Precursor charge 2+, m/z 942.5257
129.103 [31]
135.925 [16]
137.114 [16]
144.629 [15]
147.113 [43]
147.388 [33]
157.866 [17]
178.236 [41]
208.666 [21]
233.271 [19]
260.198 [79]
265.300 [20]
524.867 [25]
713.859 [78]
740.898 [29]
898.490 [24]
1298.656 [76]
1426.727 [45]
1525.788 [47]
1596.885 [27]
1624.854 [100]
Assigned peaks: 147.113 (y1) | 260.198 (y2) | 1298.656 (b11) | 1426.727 (b12) | 713.859 (b12++) | 1525.788 (b13) | 1624.854 (b14) | 129.103 (y1-H2O)
ID: LALEENRELTEQVVLK
Certainty: probable
Modified residues: none
Elemental formula: C82H142N22O28
Bond coverage: 5 of 15
Observed mass: 1883.037 Da

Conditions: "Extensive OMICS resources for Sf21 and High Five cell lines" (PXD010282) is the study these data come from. The study's record names Spodoptera frugiperda and Trichoplusia ni. Sample details: strain: High Five; material: cells; extract: tryptic peptides, high pH reversed-phase prefractionated; method: MaxQuant Andromeda peak list, HCD FTMS. Peptides were generated by digestion with trypsin. Multiply charged fragments may be listed at their singly charged m/z, since the data were charge-deconvoluted.